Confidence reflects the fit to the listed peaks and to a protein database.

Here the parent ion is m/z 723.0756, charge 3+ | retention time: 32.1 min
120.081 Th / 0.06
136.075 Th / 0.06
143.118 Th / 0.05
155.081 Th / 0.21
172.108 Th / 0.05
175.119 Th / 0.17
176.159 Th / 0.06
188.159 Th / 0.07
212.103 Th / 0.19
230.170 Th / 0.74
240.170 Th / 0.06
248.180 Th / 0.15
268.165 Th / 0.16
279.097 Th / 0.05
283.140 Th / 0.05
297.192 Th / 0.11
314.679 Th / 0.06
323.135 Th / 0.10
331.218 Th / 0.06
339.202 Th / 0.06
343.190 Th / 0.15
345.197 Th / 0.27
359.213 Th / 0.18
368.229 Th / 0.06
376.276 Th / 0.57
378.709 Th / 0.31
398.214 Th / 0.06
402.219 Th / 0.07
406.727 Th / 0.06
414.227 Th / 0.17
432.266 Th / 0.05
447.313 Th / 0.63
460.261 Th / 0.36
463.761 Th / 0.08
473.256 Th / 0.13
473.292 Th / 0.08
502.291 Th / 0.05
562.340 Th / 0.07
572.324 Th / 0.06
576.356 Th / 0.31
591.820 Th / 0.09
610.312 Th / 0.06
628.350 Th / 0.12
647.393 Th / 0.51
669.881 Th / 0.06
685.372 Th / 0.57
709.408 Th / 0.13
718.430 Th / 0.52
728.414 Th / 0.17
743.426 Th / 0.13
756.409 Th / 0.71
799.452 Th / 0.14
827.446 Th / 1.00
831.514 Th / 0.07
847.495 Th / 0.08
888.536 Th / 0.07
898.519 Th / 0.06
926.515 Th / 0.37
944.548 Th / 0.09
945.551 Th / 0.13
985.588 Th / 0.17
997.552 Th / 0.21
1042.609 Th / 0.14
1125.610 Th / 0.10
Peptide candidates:
1) [TMT6plex]-ETPAGAAVAQGPGLAAEAK[TMT6plex] (very high)
Formula: C89[13C]8H161N23[15N]2O30; Theoretical neutral mass: 2166.2050 Da; Matched intensity: 71%; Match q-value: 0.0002; Protein: Death-inducer obliterator 1 (Dido1, A0A8I5ZXE0); Protein positions: 1593-1611; Neutral mass: 2166.205 Da; Stretches of unproven order: P3-A4
Marked peaks: b7+ = 827.446 | cleaved tag = 230.170 | b6+ = 756.409 | y2+ = 447.313 | b5+ = 685.372 | y1+ = 376.276 | y5+ = 718.430 | y4+ = 647.393 | b8+ = 926.515 | b2+ = 460.261 | y3+ = 576.356 | internal-GP = 155.081 | b9+ = 997.552 | internal-GPG = 212.103 | b1+ = 359.213 | a6+ = 728.414 | y8+ = 985.588 | internal-PGL = 268.165 | a7+ = 799.452 | y9+ = 1042.609 | b4+ = 628.350 | b10+ = 1125.610 | y7+ = 888.536 | y6+ = 831.514 | internal-PGLA = 339.202 | a1+ = 331.218 | a8+ = 898.519 | a2+ = 432.266 | internal-QGP = 283.140

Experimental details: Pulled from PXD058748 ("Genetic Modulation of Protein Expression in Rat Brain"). This one is from Rattus norvegicus. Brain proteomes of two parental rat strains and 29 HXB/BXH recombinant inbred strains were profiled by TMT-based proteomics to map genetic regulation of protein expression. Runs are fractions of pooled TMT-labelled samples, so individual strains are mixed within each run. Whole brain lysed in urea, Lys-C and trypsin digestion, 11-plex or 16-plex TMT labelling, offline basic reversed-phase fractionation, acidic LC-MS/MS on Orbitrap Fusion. The sample: material: whole brain. Protein cleavage by trypsin. Spectra from Orbitrap Fusion, fragmentation method HCD.